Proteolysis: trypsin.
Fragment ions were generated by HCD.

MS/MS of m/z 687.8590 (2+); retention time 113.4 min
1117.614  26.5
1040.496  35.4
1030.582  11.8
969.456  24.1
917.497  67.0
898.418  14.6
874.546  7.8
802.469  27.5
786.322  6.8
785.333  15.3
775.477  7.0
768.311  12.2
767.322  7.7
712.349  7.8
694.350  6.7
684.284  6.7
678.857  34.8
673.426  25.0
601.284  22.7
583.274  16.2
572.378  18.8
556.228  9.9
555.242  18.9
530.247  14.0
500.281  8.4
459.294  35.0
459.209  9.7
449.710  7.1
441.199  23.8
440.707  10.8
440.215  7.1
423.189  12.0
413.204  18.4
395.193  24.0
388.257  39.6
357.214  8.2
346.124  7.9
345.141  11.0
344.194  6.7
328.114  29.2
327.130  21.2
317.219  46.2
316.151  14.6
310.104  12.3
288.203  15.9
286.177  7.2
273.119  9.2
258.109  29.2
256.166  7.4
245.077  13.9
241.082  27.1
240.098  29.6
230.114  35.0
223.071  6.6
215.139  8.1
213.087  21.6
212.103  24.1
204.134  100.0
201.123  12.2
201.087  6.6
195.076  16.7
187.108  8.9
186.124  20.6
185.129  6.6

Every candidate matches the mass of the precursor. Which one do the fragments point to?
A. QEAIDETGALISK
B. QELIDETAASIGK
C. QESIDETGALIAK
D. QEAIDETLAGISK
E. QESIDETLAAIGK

Answer E: QESIDETLAAIGK.

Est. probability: 99%
Peak annotations: internal LA (185.129), y2-H2O (186.124), y2-NH3 (187.108), internal SI (201.123), y2 (204.134), internal TL (215.139), a2 (230.114), b2-H2O (240.098), b2-NH3 (241.082), internal DE (245.077), internal LAA (256.166), b2 (258.109), internal TLA (286.177), internal SID (316.151), y3 (317.219), b3-H2O (327.130), b3-NH3 (328.114), b3 (345.141), internal DET (346.124), internal TLAA (357.214), y4 (388.257), b4-H2O (440.215), b4-NH3 (441.199), internal IDET (459.209), y5 (459.294), b5-H2O (555.242), b5-NH3 (556.228), y6 (572.378), y7 (673.426), parent-H2O 2+ (678.857), b6-H2O (684.284), b7-H2O (785.333), b7-NH3 (786.322), y8 (802.469), b8-H2O (898.418), y9 (917.497), b9-H2O (969.456), y10 (1030.582), b10-H2O (1040.496), y11 (1117.614)